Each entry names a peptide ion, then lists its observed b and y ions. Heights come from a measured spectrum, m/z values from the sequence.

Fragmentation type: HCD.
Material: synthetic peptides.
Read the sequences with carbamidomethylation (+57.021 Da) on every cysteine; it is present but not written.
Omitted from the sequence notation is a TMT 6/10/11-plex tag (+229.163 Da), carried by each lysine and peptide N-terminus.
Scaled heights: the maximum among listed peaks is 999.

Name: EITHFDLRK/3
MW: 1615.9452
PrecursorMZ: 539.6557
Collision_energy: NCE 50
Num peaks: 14
266.69 40 y2^2
323.23 320 y3^2
355.71 30 b4^2
359.21 999 b1
376.28 490 y1
454.28 20 y5^2
472.30 490 b2
486.75 40 b6^2
573.34 490 b3
645.46 70 y3
710.40 50 b4
857.47 30 b5
1044.62 20 y6
1085.58 20 b7

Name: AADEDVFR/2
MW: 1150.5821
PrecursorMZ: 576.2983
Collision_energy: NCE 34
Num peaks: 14
175.12 460 y1
301.21 110 b1
322.19 60 y2
372.24 60 b2
421.26 629 y3
487.27 400 b3
536.28 100 y4
616.31 110 b4
665.33 310 y5
731.34 999 b5
780.35 60 y6
830.41 360 b6
851.39 100 y7
977.48 170 b7

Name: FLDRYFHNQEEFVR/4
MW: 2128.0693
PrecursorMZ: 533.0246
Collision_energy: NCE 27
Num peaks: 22
175.12 330 y1
274.19 90 y2
377.24 20 b1
403.55 120 b7^3
421.26 280 y3
441.57 470 b8^3
461.22 80 y7^2
462.76 30 b5^2
484.25 569 b9^3
508.92 150 y11^3
527.27 589 b10^3
529.75 160 y8^2
536.29 280 b6^2
550.30 549 y4
570.28 250 b11^3
604.82 999 b7^2
661.85 240 b8^2
679.34 470 y5
790.40 70 b10^2
807.40 140 y6
854.92 40 b11^2
921.44 30 y7

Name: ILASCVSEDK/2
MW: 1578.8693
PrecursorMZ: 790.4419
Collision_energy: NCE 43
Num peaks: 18
343.25 999 b1
376.28 739 y1
456.34 559 b2
491.30 160 y2
527.38 280 b3
614.41 140 b4
620.35 80 y3
707.38 160 y4
774.44 120 b5
806.45 50 y5
873.51 40 b6
960.54 20 b7
966.48 40 y6
1053.51 50 y7
1089.58 10 b8
1124.55 50 y8
1204.61 30 b9
1237.63 40 y9

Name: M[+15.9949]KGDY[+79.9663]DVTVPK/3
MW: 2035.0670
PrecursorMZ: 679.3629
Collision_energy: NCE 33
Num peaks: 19
237.17 50 y2^2
367.74 50 b2^2
376.28 60 y1
377.21 30 b1
396.25 20 b3^2
453.76 210 b4^2
473.33 999 y2
572.40 130 y3
575.27 30 b5^2
632.79 390 b6^2
682.32 190 b7^2
732.85 150 b8^2
772.51 150 y5
782.38 130 b9^2
830.44 60 y10^2
887.54 20 y6
1130.57 50 y7
1302.62 10 y9
1563.75 10 b9

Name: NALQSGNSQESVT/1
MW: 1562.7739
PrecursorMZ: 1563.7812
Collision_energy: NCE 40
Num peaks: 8
344.21 829 b1
415.25 999 b2
528.33 490 b3
656.39 280 b4
743.42 60 b5
800.45 50 b6
914.49 70 b7
1001.52 30 b8

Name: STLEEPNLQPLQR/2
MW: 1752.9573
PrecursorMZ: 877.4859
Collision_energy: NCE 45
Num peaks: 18
175.12 719 y1
303.18 150 y2
317.20 649 b1
416.26 40 y3
418.25 819 b2
513.31 589 y4
531.33 579 b3
641.37 70 y5
660.38 999 b4
754.46 80 y6
789.42 879 b5
886.47 70 b6
965.55 370 y8
1000.51 250 b7
1094.60 60 y9
1113.60 20 b8
1223.64 30 y10
1336.72 20 y11

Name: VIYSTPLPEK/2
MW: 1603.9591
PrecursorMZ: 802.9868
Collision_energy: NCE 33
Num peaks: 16
329.24 709 b1
376.28 370 y1
442.32 519 b2
505.32 30 y2
602.37 999 y3
605.39 320 b3
692.42 280 b4
715.46 50 y4
793.47 390 b5
812.51 799 y5
913.56 160 y6
1000.59 190 y7
1003.60 220 b7
1163.65 230 y8
1229.70 40 b9
1276.73 180 y9

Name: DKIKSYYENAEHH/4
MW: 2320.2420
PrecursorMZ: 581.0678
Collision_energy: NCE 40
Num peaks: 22
156.08 999 y1
293.14 30 y2
345.20 80 b1
351.73 10 b2^2
391.60 10 b4^3
420.61 20 b5^3
474.97 40 b6^3
529.32 50 b7^3
572.34 120 b8^3
586.90 20 b4^2
610.35 230 b9^3
630.42 20 b5^2
634.03 60 b10^3
677.05 40 b11^3
702.46 10 b2
711.95 30 b6^2
722.73 10 b12^3
793.48 30 b7^2
858.00 60 b8^2
915.02 100 b9^2
950.54 30 b10^2
1015.06 30 b11^2